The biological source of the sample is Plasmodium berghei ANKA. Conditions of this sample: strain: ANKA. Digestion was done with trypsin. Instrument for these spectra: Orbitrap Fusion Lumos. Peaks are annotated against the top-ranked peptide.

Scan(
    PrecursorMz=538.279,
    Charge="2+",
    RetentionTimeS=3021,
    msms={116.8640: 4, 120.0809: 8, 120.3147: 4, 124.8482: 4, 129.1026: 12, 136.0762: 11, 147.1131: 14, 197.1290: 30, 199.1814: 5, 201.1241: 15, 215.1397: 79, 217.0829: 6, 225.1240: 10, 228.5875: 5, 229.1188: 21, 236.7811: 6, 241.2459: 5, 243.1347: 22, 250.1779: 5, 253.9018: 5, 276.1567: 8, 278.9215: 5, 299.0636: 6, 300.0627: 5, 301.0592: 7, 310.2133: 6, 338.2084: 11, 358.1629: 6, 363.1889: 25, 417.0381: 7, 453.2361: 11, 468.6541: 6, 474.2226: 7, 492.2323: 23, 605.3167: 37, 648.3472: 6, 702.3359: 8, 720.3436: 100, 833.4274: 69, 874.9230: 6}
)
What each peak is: y1-18 at 129.1026, y1 at 147.1131, int ID-28 at 201.1241, a2 at 215.1397, int ES at 217.0829, b2-18 at 225.1240, int ID at 229.1188, b2 at 243.1347, y2 at 276.1567, b3-18 at 338.2084, int DLE at 358.1629, y3 at 363.1889, b4-18 at 453.2361, y4-18 at 474.2226, y4 at 492.2323, y5 at 605.3167, y6-18 at 702.3359, y6 at 720.3436, y7 at 833.4274
Peptide call: ELIDLESEK
P(correct): 99%
Competing matches: none
Molecular formula: C46H78N10O19
Calculated mass: 1074.5445 Da
Bond coverage: 7 of 8
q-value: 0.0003
Residues the ladder does not order: E1-L2